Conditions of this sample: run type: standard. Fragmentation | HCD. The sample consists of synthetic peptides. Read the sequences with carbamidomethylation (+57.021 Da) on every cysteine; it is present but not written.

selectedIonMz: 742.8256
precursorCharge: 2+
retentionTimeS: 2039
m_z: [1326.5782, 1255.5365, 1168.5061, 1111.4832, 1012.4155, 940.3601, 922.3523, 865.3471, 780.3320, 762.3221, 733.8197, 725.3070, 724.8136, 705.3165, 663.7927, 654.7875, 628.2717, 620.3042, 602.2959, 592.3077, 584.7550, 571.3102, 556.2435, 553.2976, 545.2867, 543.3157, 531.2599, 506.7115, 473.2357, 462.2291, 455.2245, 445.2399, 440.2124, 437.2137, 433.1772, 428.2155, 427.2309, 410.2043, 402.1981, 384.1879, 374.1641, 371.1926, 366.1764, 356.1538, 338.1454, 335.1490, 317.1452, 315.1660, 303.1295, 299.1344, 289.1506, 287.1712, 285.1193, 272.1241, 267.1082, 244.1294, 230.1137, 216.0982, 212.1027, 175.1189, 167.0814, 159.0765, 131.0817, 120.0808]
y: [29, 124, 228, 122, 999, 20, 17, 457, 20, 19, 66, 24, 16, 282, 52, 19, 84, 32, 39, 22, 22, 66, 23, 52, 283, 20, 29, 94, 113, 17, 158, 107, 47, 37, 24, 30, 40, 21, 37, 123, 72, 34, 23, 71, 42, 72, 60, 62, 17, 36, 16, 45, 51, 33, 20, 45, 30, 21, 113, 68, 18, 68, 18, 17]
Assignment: ASASGVFCCPLCR
Probability correct: 0.99
Calculated monoisotopic mass: 1483.6370 Da
Explained intensity: 84%
Bond coverage: 10 of 12
Measured neutral mass: 1483.637 Da
Stretches of unproven order: A1-S2, P10-L11
Peak annotations: 175.12: y1; 335.15: y2; 545.29: y4; 705.32: y5; 865.35: y6; 433.18: y6^2; 1012.42: y7; 506.71: y7^2; 1111.48: y8; 556.24: y8^2; 1168.51: y9; 584.76: y9^2; 1255.54: y10; 628.27: y10^2; 1326.58: y11; 663.79: y11^2; 159.08: b2; 230.11: b3; 317.15: b4; 374.16: b5; 473.24: b6; 620.30: b7; 780.33: b8; 940.36: b9; 654.79: y11-18^2; 212.10: b3-18; 299.13: b4-18; 356.15: b5-18; 455.22: b6-18; 602.30: b7-18; 762.32: b8-18; 922.35: b9-18; 131.08: a2; 289.15: a4; 445.24: a6; 592.31: a7; 733.82: parent-18^2; 216.10: internal-ASG; 244.13: internal-SGV; 303.13: internal-SASG; 315.17: internal-ASGV; 120.08: F immonium